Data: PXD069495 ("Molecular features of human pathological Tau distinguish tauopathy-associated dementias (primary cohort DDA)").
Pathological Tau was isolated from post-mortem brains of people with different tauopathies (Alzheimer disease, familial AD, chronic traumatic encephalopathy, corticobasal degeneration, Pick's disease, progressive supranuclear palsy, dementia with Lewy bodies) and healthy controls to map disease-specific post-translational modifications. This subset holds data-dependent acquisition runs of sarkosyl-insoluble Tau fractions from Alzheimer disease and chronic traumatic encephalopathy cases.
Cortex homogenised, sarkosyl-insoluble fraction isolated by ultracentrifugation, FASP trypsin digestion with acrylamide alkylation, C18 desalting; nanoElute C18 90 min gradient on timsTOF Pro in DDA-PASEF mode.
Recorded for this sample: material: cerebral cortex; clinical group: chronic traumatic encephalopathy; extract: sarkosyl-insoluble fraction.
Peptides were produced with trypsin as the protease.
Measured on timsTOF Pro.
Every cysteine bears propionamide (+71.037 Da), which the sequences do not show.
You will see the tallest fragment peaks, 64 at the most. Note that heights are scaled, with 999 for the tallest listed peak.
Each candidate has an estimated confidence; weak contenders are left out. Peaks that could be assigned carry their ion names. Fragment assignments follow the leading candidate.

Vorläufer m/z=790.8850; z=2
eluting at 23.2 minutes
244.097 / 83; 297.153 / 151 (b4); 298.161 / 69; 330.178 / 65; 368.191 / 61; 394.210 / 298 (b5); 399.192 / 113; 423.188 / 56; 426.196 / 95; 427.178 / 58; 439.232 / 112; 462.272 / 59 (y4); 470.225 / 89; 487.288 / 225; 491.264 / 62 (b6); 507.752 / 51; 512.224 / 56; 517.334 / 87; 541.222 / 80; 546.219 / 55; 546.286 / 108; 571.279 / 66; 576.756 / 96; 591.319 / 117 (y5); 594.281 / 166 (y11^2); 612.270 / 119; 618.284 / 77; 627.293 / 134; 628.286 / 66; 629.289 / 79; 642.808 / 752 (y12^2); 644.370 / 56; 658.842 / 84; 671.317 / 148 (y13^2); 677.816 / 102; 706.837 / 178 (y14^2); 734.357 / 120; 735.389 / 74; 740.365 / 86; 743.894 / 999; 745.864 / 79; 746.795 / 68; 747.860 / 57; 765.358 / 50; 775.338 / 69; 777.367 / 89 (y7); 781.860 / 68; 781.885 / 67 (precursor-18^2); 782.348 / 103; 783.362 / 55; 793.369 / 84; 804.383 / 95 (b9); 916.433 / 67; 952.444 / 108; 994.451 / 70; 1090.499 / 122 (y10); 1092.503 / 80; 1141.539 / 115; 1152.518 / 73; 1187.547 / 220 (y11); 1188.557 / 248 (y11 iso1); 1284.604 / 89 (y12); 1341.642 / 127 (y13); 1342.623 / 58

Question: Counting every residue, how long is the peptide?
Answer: Residue count: 16.

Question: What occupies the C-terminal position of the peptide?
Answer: R = arginine.

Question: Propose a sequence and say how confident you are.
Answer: PAAGPPPSEGEESTVR
Posterior probability: 0.99
Alternatives: nothing close